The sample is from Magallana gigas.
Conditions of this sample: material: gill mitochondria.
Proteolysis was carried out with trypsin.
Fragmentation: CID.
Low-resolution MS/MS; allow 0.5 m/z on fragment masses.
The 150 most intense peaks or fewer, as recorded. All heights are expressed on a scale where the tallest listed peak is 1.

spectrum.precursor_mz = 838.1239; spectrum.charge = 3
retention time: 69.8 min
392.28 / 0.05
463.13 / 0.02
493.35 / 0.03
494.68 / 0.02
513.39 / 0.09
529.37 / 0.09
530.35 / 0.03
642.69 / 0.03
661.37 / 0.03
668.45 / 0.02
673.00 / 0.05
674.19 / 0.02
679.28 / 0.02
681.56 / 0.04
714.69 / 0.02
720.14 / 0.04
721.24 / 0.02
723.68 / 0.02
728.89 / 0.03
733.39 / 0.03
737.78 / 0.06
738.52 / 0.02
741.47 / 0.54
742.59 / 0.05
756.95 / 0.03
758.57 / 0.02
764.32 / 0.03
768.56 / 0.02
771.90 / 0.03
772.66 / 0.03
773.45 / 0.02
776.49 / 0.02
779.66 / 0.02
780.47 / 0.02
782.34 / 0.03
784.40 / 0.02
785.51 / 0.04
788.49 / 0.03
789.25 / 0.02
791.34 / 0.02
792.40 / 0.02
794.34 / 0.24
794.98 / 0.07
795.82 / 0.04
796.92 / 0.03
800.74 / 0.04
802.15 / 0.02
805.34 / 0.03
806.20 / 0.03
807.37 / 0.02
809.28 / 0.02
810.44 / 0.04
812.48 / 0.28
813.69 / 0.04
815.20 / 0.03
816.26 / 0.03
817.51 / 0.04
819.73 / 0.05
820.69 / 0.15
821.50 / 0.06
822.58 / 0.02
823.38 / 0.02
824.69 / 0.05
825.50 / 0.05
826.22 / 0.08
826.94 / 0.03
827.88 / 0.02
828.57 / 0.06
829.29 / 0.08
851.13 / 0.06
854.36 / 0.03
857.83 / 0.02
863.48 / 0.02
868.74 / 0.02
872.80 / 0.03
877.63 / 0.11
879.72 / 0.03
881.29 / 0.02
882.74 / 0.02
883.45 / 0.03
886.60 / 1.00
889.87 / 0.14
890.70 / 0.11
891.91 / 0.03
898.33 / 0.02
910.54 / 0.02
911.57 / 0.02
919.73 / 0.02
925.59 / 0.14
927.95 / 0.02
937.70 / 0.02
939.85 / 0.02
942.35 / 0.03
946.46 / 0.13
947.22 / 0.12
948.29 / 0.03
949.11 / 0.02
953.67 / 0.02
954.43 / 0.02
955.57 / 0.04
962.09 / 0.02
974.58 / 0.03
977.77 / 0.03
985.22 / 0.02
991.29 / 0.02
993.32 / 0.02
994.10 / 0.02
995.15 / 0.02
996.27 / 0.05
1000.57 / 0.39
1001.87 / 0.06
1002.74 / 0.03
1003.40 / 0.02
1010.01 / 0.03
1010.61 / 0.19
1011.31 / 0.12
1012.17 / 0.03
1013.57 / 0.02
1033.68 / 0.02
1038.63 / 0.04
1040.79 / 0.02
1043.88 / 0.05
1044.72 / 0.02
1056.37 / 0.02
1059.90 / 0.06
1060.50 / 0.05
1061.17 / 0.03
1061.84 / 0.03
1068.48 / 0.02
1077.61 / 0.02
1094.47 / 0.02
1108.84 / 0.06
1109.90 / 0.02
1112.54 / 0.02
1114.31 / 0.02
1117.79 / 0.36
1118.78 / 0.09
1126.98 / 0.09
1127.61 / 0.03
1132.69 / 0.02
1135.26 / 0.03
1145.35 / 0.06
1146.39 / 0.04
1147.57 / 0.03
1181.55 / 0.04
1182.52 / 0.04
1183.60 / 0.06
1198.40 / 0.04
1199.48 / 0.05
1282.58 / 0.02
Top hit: LM[Oxidation]PVKQEVDMSSLILAPMPGVLK, probability 75%; alternatively LMPVKQEVDM[Oxidation]SSLILAPMPGVLK, probability 15%
Fragment matches (first sequence):
m/z 886.60: b16(2+)
m/z 741.47: y7
m/z 1000.57: b18(2+)
m/z 1117.79: y21-18(2+)
m/z 812.48: y8
m/z 794.34: b14(2+) or y8-18
m/z 925.59: y9
m/z 877.63: b16-18(2+)
m/z 513.39: y5
m/z 1126.98: y21(2+) or b21(2+)
m/z 742.59: y7 13C